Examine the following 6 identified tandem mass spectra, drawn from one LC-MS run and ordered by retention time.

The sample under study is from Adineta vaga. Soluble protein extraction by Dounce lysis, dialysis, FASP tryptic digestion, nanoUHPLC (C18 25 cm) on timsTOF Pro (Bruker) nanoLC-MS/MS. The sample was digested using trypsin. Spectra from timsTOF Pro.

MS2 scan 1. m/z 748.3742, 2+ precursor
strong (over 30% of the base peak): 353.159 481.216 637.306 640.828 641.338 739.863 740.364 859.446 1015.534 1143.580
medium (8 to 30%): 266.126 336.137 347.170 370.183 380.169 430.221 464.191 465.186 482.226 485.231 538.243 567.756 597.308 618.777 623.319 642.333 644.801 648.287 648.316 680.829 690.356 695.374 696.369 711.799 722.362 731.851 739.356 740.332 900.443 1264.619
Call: TNHQGVYVIHDGR, probability 0.99
Bonds covered: 9 of 12
Annotated peaks: 347.170: y_3 | 597.308: y_5 | 696.369: y_6 | 859.446: y_7 | 430.221: y_7++ | 1015.534: y_9 | 1143.580: y_10 | 640.828: y_11++ | 353.159: b_3 | 481.216: b_4 | 538.243: b_5 | 637.306: b_6 | 1264.619: b_11 | 336.137: b_3-NH3 | 464.191: b_4-NH3 | 739.356: prec-H2O++ | 739.863: prec-NH3++ | 266.126: internal HQ | 380.169: internal NHQ | 740.364: prec-NH3++ 13C

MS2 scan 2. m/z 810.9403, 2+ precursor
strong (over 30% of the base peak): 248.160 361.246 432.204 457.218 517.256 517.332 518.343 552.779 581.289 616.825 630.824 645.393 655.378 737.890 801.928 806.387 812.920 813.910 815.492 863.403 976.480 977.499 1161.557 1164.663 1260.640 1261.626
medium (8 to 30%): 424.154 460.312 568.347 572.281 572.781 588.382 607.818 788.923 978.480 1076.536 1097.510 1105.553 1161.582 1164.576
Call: RANDSTFGLAAGVITK, probability 0.90
Bonds covered: 7 of 15
Annotated peaks: 248.160: y_2 | 361.246: y_3 | 460.312: y_4 | 517.332: y_5 | 588.382: y_6 | 1164.663: y_12 | 457.218: b_4 | 517.256: b_10++ | 552.779: b_11++ | 1161.557: b_12 | 581.289: b_12++ | 1260.640: b_13 | 630.824: b_13++ | 737.890: b_15++ | 572.281: b_12-H2O++ | 572.781: b_12-NH3++ | 801.928: prec-H2O++

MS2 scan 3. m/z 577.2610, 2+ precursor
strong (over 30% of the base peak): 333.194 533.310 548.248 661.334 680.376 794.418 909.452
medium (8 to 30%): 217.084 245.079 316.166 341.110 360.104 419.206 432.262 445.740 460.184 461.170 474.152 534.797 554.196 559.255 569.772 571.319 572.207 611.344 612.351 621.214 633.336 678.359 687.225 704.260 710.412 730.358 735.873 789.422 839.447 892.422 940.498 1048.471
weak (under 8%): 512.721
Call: DEDNFTVWK, probability 0.99
Bonds covered: 6 of 8
Annotated peaks: 333.194: y_2 | 432.262: y_3 | 533.310: y_4 | 680.376: y_5 | 794.418: y_6 | 909.452: y_7 | 245.079: b_2 | 360.104: b_3 | 474.152: b_4 | 621.214: b_5 | 316.166: y_2-NH3 | 892.422: y_7-NH3 | 704.260: b_6-H2O | 217.084: a_2

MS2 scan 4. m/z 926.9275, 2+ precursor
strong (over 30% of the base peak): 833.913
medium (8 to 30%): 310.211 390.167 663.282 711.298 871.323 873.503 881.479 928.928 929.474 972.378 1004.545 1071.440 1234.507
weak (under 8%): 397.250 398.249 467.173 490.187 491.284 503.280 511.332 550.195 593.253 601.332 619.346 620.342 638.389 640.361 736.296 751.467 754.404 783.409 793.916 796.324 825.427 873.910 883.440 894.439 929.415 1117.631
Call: LTLYQYVTC(cam)PFC(cam)C(cam)K, probability 0.99
Bonds covered: 7 of 13
Annotated peaks: 467.173: y_3 | 711.298: y_5 | 871.323: y_6 | 972.378: y_7 | 1071.440: y_8 | 1234.507: y_9 | 491.284: b_4 | 619.346: b_5 | 881.479: b_7 | 310.211: b_3-H2O | 601.332: b_5-H2O

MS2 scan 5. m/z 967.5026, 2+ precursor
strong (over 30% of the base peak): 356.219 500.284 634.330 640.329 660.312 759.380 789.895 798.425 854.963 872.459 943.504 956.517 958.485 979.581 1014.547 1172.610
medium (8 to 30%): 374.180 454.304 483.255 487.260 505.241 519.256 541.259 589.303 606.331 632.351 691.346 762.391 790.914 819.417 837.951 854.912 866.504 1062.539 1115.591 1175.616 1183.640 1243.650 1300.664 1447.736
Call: LLEMFGAGTAAIVC(cam)PVER, probability 0.99
Bonds covered: 12 of 17
Annotated peaks: 500.284: y_4 | 660.312: y_5 | 759.380: y_6 | 872.459: y_7 | 943.504: y_8 | 1014.547: y_9 | 1115.591: y_10 | 1172.610: y_11 | 1243.650: y_12 | 1300.664: y_13 | 1447.736: y_14 | 789.895: y_15++ | 356.219: b_3 | 487.260: b_4 | 634.330: b_5 | 691.346: b_6 | 762.391: b_7 | 819.417: b_8 | 1062.539: b_11 | 1175.616: b_12 | 483.255: y_4-NH3 | 606.331: a_5 | 958.485: prec-H2O++

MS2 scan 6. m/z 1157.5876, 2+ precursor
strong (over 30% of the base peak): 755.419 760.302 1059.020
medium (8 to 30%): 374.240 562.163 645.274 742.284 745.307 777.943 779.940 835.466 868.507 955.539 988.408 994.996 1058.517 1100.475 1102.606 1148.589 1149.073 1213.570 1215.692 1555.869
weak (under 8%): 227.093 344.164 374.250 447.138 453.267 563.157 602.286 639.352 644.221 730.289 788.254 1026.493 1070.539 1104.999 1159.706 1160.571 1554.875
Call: VVESDDDPELLFSIPFHGAVK, probability 0.90
Bonds covered: 9 of 20
Annotated peaks: 374.240: y_4 | 755.419: y_7 | 868.507: y_8 | 955.539: y_9 | 1102.606: y_10 | 1215.692: y_11 | 1554.875: y_14 | 777.943: y_14++ | 1058.517: y_19++ | 645.274: b_6 | 760.302: b_7 | 742.284: b_7-H2O | 1148.589: prec-H2O++ | 1149.073: prec-NH3++ | 447.138: internal ESDD